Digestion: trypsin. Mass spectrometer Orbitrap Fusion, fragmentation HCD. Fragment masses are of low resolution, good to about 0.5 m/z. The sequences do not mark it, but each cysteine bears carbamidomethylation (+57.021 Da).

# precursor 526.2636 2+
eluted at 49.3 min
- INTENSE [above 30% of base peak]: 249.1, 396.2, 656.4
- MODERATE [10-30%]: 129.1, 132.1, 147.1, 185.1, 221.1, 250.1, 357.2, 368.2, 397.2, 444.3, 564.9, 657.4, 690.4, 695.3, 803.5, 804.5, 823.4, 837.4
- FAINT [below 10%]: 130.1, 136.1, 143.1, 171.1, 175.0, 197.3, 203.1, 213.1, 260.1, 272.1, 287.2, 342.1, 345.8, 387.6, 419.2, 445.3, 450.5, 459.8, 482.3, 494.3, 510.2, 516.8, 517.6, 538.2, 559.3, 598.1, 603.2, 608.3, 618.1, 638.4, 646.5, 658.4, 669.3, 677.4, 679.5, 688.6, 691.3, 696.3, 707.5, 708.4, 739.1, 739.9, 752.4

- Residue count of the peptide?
  Residues: 9.

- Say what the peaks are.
  147.1 is y1 +K, 260.1 is y2 +L, 357.2 is y3 +P, 444.3 is y4 +S, 559.3 is y5 +D, 656.4 is y6 +P, 803.5 is y7 +F, 249.1 is b2 +[Gln->pyro-Glu]-QH, 396.2 is b3 +F, 608.3 is b5 +PD, 695.3 is b6 +S, 129.1 is y1-H2O, 638.4 is y6-H2O, 221.1 is a2, 368.2 is a3, 397.2 is b3 iso1, 445.3 is y4 iso1, 657.4 is y6 iso1, 696.3 is b6 iso1, 804.5 is y7 iso1

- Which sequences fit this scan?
  [Gln->pyro-Glu]-QHFPDSPLK
Chance of being right: 99%
Other candidates: none in contention